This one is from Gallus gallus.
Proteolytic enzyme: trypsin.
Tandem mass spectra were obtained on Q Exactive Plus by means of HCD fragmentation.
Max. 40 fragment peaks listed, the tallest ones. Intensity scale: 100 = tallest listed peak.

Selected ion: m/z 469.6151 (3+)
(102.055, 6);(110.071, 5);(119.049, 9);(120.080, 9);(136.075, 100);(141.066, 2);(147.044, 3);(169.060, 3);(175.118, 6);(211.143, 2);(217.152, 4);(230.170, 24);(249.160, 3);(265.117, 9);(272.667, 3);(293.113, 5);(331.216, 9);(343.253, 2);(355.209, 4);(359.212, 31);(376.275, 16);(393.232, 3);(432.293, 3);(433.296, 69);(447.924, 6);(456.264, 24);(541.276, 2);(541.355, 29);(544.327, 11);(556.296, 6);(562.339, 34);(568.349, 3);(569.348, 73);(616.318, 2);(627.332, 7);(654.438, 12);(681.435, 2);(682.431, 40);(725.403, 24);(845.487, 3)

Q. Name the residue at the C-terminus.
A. That is lysine (K).

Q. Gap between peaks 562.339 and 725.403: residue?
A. It works out to 163.064, which fits tyrosine (Y) (residue mass 163.063).

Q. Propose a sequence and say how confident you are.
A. [TMT6plex]-EPLIYEGK[TMT6plex]
Est. probability: 0.99

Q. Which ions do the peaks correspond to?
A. y1 376.28, y2 433.30, y2^2 217.15, y3 562.34, y4 725.40, b1 359.21, b2 456.26, b3 569.35, b4 682.43, b5 845.49, y3-H2O 544.33, y3-H2O^2 272.67, a1 331.22, a3 541.36, a4 654.44, int(PL) 211.14, int(YE-CO) 265.12, int(YE) 293.11, imm E 102.06, imm Y 136.08, whole tag 230.17